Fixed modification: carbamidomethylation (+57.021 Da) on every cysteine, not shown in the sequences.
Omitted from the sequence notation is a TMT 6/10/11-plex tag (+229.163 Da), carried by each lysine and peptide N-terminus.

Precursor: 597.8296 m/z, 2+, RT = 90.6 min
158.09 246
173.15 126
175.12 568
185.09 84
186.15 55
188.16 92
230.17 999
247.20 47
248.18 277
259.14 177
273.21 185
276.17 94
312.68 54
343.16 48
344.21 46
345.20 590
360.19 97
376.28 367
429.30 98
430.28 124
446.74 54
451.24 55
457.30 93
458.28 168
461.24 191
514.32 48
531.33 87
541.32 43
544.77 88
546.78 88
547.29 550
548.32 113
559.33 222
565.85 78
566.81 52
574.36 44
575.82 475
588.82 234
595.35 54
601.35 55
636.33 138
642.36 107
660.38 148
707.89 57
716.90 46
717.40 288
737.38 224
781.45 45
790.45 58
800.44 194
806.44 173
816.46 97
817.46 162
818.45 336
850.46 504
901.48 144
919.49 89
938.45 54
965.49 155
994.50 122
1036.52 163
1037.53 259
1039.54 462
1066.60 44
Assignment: DLTTGTTTR (0.99)
Modified residues: only the fixed ones
Formula: C46[13C]4H88N13[15N]O19
Calculated mass: 1193.6455 Da
Precursor mass error: -0.7 ppm
Cleavages seen: 7 of 8
Neutral mass: 1193.645 Da
Order not shown by the fragments: none
Peaks accounted for:
158.09 246 y1-NH3
173.15 126 n/a
175.12 568 y1
185.09 84 n/a
186.15 55 n/a
188.16 92 n/a
230.17 999 intact tag
247.20 47 n/a
248.18 277 n/a
259.14 177 y2-NH3
273.21 185 n/a
276.17 94 y2
312.68 54 n/a
343.16 48 n/a
344.21 46 n/a
345.20 590 b1
360.19 97 y3-NH3
376.28 367 n/a
429.30 98 n/a
430.28 124 a2
446.74 54 n/a
451.24 55 n/a
457.30 93 n/a
458.28 168 b2
461.24 191 n/a
514.32 48 n/a
531.33 87 a3
541.32 43 b3-H2O
544.77 88 n/a
546.78 88 n/a
547.29 550 n/a
548.32 113 n/a
559.33 222 b3
565.85 78 n/a
566.81 52 n/a
574.36 44 n/a
575.82 475 n/a
588.82 234 precursor-H2O^2+
595.35 54 n/a
601.35 55 n/a
636.33 138 y6
642.36 107 b4-H2O
660.38 148 b4
707.89 57 n/a
716.90 46 n/a
717.40 288 b5
737.38 224 y7
781.45 45 n/a
790.45 58 n/a
800.44 194 b6-H2O
806.44 173 n/a
816.46 97 n/a
817.46 162 n/a
818.45 336 n/a
850.46 504 y8
901.48 144 b7-H2O
919.49 89 b7
938.45 54 n/a
965.49 155 n/a
994.50 122 n/a
1036.52 163 n/a
1037.53 259 n/a
1039.54 462 n/a
1066.60 44 n/a

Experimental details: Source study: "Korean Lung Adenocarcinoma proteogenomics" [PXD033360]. This one is from Homo sapiens. The sample: material: lung tissue; clinical group: never-smoker lung adenocarcinoma without EGFR or ALK alteration; extract: tryptic peptides, high-pH reversed-phase fraction, global proteome; fraction: 8. The enzyme used for digestion was trypsin. The peptide ions were fragmented by HCD; the mass spectrometer was Q Exactive.